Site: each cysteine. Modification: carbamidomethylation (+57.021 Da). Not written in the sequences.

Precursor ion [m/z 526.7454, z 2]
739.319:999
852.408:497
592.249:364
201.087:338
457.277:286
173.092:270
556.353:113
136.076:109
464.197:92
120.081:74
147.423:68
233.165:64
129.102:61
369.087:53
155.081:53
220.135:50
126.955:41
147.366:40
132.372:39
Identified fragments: {"464.197": "y3 +CER", "592.249": "y4 +Q", "739.319": "y5 +F", "852.408": "y6 +I", "201.087": "b2 +AE", "173.092": "a2", "120.081": "imm F"}
Putative peptide: AEIFQCER
Confidence: 0.99
Next best: none found
Mass error: +0.5 ppm; Matched intensity: 73%; Bond coverage: 4 of 7; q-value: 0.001; Protein: G2/mitotic-specific cyclin-B1 (LOC113496715, A0A7E5VU40); Protein's organism: Trichoplusia ni; Observed mass: 1051.476 Da; Residues whose order the peaks leave open: A1-E2, C6-R8

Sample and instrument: The study's record names Spodoptera frugiperda and Trichoplusia ni. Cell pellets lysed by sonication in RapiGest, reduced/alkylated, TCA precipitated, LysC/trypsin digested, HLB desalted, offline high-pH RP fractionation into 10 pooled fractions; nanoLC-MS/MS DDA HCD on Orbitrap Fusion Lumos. Conditions of this sample: strain: High Five; material: cells; extract: tryptic peptides, high pH reversed-phase prefractionated; method: MaxQuant Andromeda peak list, HCD FTMS. Proteins were digested with trypsin. Fragments with a clear isotope pattern were recalculated as singly charged ions.